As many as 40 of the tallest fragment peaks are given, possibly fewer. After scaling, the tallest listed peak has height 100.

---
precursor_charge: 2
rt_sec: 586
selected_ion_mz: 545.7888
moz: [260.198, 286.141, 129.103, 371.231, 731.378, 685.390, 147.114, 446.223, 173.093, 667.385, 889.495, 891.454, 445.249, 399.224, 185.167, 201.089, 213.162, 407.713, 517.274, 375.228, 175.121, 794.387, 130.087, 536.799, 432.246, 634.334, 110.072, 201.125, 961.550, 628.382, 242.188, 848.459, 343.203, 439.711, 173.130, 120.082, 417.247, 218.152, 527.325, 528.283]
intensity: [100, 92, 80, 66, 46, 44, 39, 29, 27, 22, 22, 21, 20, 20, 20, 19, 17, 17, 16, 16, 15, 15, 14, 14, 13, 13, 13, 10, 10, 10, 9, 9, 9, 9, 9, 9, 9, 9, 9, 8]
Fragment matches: 147.114: y1; 218.152: y2; 634.334: y6; 731.378: y7; 439.711: y8^2; 213.162: b2; 129.103: y1-H2O; 130.087: y1-NH3; 201.125: y2-NH3; 667.385: y7-CH4SO; 407.713: y8-CH4SO^2; 185.167: a2
Best candidate: LVM[+15.9949]PPM[+15.9949]ATAK, 99%
Modifications: oxidation on M3 and oxidation on M6
Chemical formula: C47H83N11O14S2
Precursor mass error: +6.2 ppm
Share of listed intensity explained: 31%
Backbone bonds with an ion: 5 of 9
Protein: NADH oxidase (DEACI_1308, A0A8S0W3M4)
Protein positions: 19-28
Species: Acididesulfobacillus acetoxydans
Measured neutral mass: 1089.563 Da
Order not fixed by the main ion series: L1-V2, P5-T8

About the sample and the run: Sample organism: Acididesulfobacillus acetoxydans. Experimental condition: strain: DSM 29876; material: cells; medium: anoxic basal medium with glycerol and yeast extract; time: mid-exponential phase; treatment: sulfate as electron acceptor (20 mM sulfate). Proteins were digested with trypsin. Precursors were fragmented using HCD; instrument: Orbitrap Exploris 480.